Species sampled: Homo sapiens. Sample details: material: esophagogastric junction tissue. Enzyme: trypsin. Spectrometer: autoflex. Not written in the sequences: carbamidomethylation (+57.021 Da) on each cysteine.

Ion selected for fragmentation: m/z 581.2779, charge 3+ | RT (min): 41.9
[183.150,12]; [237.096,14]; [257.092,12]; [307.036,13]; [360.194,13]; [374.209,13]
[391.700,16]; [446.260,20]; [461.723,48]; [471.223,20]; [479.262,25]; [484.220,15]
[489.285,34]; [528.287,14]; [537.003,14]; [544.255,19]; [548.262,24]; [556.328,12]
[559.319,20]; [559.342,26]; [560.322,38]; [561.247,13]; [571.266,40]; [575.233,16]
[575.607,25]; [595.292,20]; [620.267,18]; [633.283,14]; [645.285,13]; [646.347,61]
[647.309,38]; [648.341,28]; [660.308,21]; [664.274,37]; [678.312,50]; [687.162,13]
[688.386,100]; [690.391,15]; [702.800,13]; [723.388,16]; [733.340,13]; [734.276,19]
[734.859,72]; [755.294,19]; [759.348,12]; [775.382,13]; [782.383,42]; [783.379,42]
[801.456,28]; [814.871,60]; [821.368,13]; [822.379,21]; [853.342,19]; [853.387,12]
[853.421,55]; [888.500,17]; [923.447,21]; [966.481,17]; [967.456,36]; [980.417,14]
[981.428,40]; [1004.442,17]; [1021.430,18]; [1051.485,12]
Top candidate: LCLTLHNNEGSYLAH - 99%
Molecular formula: C75H116N22O24S
Monoisotopic mass: 1740.8254 Da
Error: -7.7 ppm
Cleavages seen: 6 of 14
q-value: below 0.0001
Protein match: Splicing factor 3A subunit 2 (SF3A2, Q15428)
Residues: 58-72
Observed mass: 1740.812 Da
Peaks accounted for: 647.309: y_6 | 1004.442: y_9 | 678.312: y_12^2 | 734.859: y_13^2 | 814.871: y_14^2 | 966.481: b_8 | 548.262: b_9^2 | 575.607: prec-17^3